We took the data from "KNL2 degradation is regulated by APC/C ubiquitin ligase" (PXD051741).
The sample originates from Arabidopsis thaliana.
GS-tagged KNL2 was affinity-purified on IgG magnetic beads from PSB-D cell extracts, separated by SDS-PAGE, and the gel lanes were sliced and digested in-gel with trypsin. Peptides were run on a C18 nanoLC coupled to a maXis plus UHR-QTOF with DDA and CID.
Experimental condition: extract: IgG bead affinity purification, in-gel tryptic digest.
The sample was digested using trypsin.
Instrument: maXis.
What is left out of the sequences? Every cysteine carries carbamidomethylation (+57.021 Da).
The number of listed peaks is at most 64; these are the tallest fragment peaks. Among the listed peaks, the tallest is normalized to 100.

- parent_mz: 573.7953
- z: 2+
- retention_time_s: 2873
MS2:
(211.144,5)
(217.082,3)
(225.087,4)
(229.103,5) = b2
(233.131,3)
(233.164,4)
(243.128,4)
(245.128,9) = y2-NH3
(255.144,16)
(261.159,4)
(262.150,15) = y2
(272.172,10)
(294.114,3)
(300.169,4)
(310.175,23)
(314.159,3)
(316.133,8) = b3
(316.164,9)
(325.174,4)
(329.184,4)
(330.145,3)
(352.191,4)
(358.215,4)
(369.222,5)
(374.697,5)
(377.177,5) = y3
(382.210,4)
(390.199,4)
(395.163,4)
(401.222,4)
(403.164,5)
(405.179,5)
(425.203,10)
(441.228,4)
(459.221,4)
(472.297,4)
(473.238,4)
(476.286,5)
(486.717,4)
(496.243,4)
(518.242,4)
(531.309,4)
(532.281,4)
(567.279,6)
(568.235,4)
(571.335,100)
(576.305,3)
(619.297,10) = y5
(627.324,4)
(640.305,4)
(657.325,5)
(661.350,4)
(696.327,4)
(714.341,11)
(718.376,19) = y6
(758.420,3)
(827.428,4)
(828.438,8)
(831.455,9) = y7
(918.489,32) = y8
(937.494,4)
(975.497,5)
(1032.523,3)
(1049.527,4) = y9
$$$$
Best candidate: PMSLVLEDSR [confident, 98%]
Matched intensity: 24% | Backbone bonds with an ion: 7 of 9 | Observed mass: 1145.576 Da | Termini: one end was not made by the enzyme | Order not shown by the fragments: L6-E7, S9-R10